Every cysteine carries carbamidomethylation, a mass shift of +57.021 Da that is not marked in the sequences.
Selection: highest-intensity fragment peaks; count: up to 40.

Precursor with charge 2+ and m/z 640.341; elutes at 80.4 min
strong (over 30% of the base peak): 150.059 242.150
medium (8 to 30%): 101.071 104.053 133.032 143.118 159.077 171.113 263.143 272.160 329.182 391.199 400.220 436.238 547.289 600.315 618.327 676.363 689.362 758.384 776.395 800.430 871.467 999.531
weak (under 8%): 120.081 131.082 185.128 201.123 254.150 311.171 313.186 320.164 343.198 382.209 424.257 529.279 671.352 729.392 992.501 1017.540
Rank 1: SALQFAASIAGLM
Certainty: 0.99
Runners-up: -
Modified residues: none
Formula: C57H94N14O17S
Monoisotopic mass: 1278.6642 Da
Backbone bonds with an ion: 11 of 12
Protein's organism: Photorhabdus laumondii
Measured neutral mass: 1278.667 Da
Termini: one end was not made by the enzyme
Residues the ladder does not order: S1-A2
Peaks accounted for: 150.059 is y_1, 242.150 is internal LQ, 143.118 is internal GL-CO, 104.053 is imm(M), 263.143 is y_2, 272.160 is b_3, 776.395 is b_8, 758.384 is b_8-H2O, 171.113 is internal GL, 159.077 is b_2, 618.327 is b_6, 400.220 is b_4, 689.362 is b_7, 871.467 is b_9-H2O, 600.315 is b_6-H2O, 547.289 is b_5, 391.199 is y_4, 101.071 is imm(Q), 329.182 is internal SIAG, 999.531 is b_11-H2O, 120.081 is imm(F), 529.279 is b_5-H2O, 382.209 is b_4-H2O, 254.150 is b_3-H2O, 131.082 is a_2, 671.352 is b_7-H2O, 201.123 is internal SI, 1017.540 is b_11, 320.164 is y_3, 343.198 is internal AASI, 185.128 is internal AL, 313.186 is internal ALQ

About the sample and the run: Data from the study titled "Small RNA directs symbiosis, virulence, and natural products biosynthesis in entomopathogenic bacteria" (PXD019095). The sample analysed here came from Photorhabdus laumondii. The protease here was trypsin. The spectra were recorded on Q Exactive.